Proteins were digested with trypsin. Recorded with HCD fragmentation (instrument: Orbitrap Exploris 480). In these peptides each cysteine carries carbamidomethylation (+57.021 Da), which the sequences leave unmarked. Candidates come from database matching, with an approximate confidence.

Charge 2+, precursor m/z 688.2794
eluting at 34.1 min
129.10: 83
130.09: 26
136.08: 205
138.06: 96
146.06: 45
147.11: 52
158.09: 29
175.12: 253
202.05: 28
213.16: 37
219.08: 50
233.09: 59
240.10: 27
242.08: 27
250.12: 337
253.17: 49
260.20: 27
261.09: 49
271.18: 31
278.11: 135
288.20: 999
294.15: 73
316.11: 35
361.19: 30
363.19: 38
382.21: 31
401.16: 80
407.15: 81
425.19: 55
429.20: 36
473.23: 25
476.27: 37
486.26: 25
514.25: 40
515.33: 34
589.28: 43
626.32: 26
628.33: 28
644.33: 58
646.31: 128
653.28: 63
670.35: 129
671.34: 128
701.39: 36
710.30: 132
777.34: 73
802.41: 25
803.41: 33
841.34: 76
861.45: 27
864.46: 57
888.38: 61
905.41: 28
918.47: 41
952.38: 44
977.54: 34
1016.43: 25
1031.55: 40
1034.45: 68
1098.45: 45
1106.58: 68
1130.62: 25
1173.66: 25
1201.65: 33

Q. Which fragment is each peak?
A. 147.11 y1, 294.15 y2, 425.19 y3, 653.28 y5, 710.30 y6, 841.34 y7, 1098.45 y9, 278.11 b2, 407.15 b3, 129.10 y1-H2O, 130.09 y1-NH3, 361.19 y3-CH4SO, 589.28 y5-CH4SO, 646.31 y6-CH4SO, 777.34 y7-CH4SO, 905.41 y8-CH4SO, 952.38 y8-NH3, 1034.45 y9-CH4SO, 261.09 b2-NH3, 250.12 a2, 136.08 immonium Y

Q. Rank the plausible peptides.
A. {"NYEQMGPMMM[Oxidation]K": "95%"}
Likely interfering peptide: LREIYGEGIVAR (2+), giving 175.12 y1, 515.33 y5, 701.39 y7, 861.45 b7, 864.46 y8, 918.47 b8, 977.54 y9, 1031.55 b9, 1106.58 y10, 1130.62 b10, 1201.65 b11